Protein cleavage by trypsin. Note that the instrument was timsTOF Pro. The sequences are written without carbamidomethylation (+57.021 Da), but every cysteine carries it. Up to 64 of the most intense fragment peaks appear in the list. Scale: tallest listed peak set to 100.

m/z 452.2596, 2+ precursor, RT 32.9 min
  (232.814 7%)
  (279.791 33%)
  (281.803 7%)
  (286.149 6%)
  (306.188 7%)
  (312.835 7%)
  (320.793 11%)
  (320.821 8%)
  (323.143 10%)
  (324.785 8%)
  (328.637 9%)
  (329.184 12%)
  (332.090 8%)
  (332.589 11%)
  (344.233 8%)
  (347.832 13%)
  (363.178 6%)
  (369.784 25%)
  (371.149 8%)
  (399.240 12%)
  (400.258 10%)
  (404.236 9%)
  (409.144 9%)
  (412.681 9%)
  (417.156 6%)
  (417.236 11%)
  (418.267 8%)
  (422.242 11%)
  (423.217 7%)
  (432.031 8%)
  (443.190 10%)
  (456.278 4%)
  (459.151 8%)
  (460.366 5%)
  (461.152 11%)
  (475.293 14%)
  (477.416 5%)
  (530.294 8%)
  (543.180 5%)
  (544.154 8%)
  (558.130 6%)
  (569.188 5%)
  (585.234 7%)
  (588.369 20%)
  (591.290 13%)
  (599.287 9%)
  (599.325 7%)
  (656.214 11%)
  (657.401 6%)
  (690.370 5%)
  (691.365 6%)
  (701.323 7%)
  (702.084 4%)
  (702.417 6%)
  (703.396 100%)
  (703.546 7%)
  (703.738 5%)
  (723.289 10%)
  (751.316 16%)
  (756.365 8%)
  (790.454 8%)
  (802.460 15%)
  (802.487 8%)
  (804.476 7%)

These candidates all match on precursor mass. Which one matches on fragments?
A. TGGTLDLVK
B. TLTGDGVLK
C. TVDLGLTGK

Answer: C (TVDLGLTGK).

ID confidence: confident
Annotation: 329.184 = GLTG internal, 400.258 = y(4)-H2O, 418.267 = y(4), 475.293 = y(5), 588.369 = y(6), 703.396 = y(7), 802.460 = y(8)